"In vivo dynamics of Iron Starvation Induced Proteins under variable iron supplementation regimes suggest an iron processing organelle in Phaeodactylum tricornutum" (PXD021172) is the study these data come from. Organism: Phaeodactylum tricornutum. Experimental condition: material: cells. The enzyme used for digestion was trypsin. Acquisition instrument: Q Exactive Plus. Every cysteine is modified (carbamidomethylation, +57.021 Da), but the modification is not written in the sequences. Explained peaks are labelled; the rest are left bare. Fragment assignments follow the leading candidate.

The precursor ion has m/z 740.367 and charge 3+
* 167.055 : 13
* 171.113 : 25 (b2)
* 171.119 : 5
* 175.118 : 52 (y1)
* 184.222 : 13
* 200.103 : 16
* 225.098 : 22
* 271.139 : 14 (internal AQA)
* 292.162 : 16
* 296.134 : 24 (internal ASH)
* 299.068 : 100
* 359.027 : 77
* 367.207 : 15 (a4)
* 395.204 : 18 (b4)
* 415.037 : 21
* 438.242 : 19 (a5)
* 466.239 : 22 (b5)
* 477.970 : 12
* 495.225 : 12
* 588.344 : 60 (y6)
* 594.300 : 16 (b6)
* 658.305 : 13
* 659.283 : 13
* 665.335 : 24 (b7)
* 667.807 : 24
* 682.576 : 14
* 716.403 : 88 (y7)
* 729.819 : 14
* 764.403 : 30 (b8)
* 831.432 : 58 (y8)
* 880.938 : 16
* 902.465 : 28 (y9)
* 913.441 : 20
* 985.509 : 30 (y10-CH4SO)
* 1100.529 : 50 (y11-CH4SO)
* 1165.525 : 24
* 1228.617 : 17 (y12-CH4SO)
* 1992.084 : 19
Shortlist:
- VASHAQAVYKDM[+15.9949]ADQGGVVTR: 0.99
Intensity explained: 56%
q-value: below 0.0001
From protein: histidinol-phosphate transaminase (PHATRDRAFT_38891, B7G747)
Position in protein: 316-336